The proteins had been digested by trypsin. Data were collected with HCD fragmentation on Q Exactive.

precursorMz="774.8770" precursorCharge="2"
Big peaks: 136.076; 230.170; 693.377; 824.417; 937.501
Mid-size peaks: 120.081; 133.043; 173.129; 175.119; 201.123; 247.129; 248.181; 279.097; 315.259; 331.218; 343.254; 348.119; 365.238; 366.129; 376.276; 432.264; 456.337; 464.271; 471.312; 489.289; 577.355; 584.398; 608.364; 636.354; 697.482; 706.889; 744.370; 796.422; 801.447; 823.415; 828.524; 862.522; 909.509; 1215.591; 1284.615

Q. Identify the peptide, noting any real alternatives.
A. [+229.1629]-TTGFGMIYDSLD
Confidence in the match: 99%

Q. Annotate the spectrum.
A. 247.129 -> y2 | 331.218 -> b1 | 432.264 -> b2 | 489.289 -> b3 | 636.354 -> b4 | 693.377 -> b5 | 824.417 -> b6 | 937.501 -> b7 | 1215.591 -> b9 | 1284.615 -> b10-H2O | 608.364 -> a4 | 796.422 -> a6 | 909.509 -> a7 | 173.129 -> SL-CO internal | 201.123 -> SL internal | 279.097 -> YD internal | 348.119 -> YDS-H2O internal | 366.129 -> YDS internal | 120.081 -> imm(F) | 136.076 -> imm(Y) | 230.170 -> whole tag

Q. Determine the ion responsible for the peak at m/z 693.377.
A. mz=693.377; ion=b5; description=the first 5 residues (TTGFG), charge 1+

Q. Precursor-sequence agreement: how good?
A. +0.9 ppm, based on a calculated m/z of 774.8763.